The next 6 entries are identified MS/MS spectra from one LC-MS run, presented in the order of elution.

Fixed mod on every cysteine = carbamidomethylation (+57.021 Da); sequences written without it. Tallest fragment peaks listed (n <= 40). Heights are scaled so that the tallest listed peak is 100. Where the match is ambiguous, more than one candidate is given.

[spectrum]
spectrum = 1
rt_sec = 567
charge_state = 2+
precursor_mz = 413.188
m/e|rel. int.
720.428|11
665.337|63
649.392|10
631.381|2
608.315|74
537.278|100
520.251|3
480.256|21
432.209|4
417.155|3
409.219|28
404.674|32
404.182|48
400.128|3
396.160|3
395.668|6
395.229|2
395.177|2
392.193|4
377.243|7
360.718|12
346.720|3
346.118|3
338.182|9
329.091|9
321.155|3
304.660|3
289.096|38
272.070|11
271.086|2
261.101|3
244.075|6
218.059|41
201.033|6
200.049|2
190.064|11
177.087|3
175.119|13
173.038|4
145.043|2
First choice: CGAGAAYR 99%
Mods: only the fixed ones
Calculated monoisotopic mass: 824.3599 Da
Explained intensity: 83%
Protein's organism: Toxoplasma gondii
Observed mass: 824.361 Da
Stretches of unproven order: none
Assigned peaks: 537.28 (y5) | 608.32 (y6) | 665.34 (y7) | 404.18 (precursor-H2O^2+) | 218.06 (b2) | 289.10 (b3) | 404.67 (precursor-NH3^2+) | 409.22 (y3) | 480.26 (y4) | 175.12 (y1) | 190.06 (a2) | 338.18 (y2) | 392.19 (y3-NH3) | 346.12 (b4) | 321.16 (y2-NH3) | 261.10 (a3) | 520.25 (y5-NH3) | 304.66 (y6^2+) | 417.16 (b5) | 271.09 (b3-H2O) | 200.05 (b2-H2O)

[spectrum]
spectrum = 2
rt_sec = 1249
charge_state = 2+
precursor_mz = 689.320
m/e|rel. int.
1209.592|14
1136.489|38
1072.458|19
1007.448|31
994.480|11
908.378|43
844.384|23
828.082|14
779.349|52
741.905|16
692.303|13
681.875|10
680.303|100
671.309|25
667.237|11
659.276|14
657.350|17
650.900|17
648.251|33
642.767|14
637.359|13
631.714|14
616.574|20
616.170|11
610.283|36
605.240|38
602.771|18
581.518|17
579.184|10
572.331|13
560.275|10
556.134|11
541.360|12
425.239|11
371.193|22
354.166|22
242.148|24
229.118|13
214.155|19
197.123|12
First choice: QLEVESSPM(ox)EGR 90%
Mods: oxidation on M9
Calculated monoisotopic mass: 1376.6242 Da
Explained intensity: 29%
Protein's organism: Toxoplasma gondii
Observed mass: 1376.625 Da
Stretches of unproven order: Q1-L2, E5-S6, S7-R12
Assigned peaks: 908.38 (y8) | 1136.49 (y10) | 1007.45 (y9) | 242.15 (b2) | 844.38 (y8-CH4SO) | 354.17 (b3-NH3) | 371.19 (b3) | 214.16 (a2) | 229.12 (internal-EV) | 692.30 (y6)

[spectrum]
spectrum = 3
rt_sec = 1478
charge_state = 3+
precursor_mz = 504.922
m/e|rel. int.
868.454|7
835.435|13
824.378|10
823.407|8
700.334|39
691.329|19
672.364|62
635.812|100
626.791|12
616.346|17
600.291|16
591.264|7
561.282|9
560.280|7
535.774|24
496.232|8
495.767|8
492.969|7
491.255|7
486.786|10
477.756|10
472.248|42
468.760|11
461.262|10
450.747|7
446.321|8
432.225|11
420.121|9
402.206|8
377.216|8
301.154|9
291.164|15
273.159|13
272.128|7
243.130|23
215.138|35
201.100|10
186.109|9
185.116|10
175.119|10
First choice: LEAEAMDHALKER 99%
Mods: none
Calculated monoisotopic mass: 1511.7402 Da
Explained intensity: 45%
Protein's organism: Toxoplasma gondii
Observed mass: 1511.744 Da
Stretches of unproven order: A5-M6, H8-E12
Assigned peaks: 635.81 (y11^2+) | 700.33 (y12^2+) | 215.14 (a2) | 535.77 (y9^2+) | 243.13 (b2) | 691.33 (y12-H2O^2+) | 600.29 (y10^2+) | 175.12 (y1) | 496.23 (b5-H2O) | 377.22 (y6^2+) | 868.45 (y7) | 491.26 (y8-H2O^2+)

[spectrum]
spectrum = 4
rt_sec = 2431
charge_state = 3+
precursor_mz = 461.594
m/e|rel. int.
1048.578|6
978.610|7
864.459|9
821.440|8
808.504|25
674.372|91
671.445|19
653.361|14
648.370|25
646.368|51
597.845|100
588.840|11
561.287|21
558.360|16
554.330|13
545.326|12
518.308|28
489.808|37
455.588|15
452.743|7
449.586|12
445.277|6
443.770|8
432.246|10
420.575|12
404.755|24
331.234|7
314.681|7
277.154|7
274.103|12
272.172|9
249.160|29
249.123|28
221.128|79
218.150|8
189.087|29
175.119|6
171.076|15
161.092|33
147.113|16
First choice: STSEGIHLINLAK 99%
Mods: none
Calculated monoisotopic mass: 1381.7565 Da
Explained intensity: 49%
Protein's organism: Toxoplasma gondii
Observed mass: 1381.760 Da
Stretches of unproven order: G5-I6
Assigned peaks: 597.85 (y11^2+) | 489.81 (y9^2+) | 161.09 (a2) | 189.09 (b2) | 648.37 (y12^2+) | 808.50 (y7) | 404.76 (y7^2+) | 671.45 (y6) | 558.36 (y5) | 147.11 (y1) | 171.08 (b2-H2O) | 455.59 (precursor-H2O^3+) | 554.33 (y10^2+) | 274.10 (internal-SEG) | 545.33 (y10-H2O^2+) | 588.84 (y11-H2O^2+) | 218.15 (y2) | 331.23 (y3) | 978.61 (y9) | 445.28 (y4)

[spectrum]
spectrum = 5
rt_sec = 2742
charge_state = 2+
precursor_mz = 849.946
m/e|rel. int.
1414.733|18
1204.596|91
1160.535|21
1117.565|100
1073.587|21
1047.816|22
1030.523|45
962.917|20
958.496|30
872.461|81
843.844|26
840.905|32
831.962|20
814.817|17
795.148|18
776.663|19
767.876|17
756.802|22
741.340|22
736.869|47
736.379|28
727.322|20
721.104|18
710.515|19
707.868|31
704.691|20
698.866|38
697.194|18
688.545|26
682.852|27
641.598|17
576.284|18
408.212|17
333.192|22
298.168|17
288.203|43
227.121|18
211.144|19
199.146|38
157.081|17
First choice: GVAGPLSSGTPQATAAWK 90%
Mods: none
Calculated monoisotopic mass: 1697.8737 Da
Explained intensity: 39%
Protein's organism: Toxoplasma gondii
Observed mass: 1697.877 Da
Stretches of unproven order: G1-A3, P5-L6, G9-T10, P11-A16, W17-K18
Assigned peaks: 1117.57 (y11) | 1204.60 (y12) | 872.46 (y8) | 1030.52 (y10) | 698.87 (y14-H2O^2+) | 707.87 (y14^2+) | 736.38 (y15^2+) | 333.19 (y2) | 1414.73 (y14)

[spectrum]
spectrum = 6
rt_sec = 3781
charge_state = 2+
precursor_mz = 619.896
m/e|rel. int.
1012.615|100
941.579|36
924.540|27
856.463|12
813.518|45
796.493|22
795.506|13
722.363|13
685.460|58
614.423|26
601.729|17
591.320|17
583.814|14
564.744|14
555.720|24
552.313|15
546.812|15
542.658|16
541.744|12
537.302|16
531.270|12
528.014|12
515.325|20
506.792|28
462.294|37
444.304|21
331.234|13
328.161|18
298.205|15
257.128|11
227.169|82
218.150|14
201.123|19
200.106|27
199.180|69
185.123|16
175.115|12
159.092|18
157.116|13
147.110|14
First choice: LLAQQAVALLAK 99%
Mods: none
Calculated monoisotopic mass: 1237.7758 Da
Explained intensity: 46%
Protein's organism: Toxoplasma gondii
Observed mass: 1237.777 Da
Stretches of unproven order: V7-L9
Assigned peaks: 1012.62 (y10) | 199.18 (a2) | 685.46 (y7) | 813.52 (y8) | 941.58 (y9) | 614.42 (y6) | 796.49 (y8-NH3) | 201.12 (y2-NH3) | 328.16 (internal-AQQ) | 537.30 (b5-NH3) | 218.15 (y2) | 147.11 (y1) | 331.23 (y3)

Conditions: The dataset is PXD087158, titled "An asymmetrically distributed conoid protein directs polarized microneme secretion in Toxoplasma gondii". The origin of the sample is Toxoplasma gondii ME49. Proteins were digested with trypsin.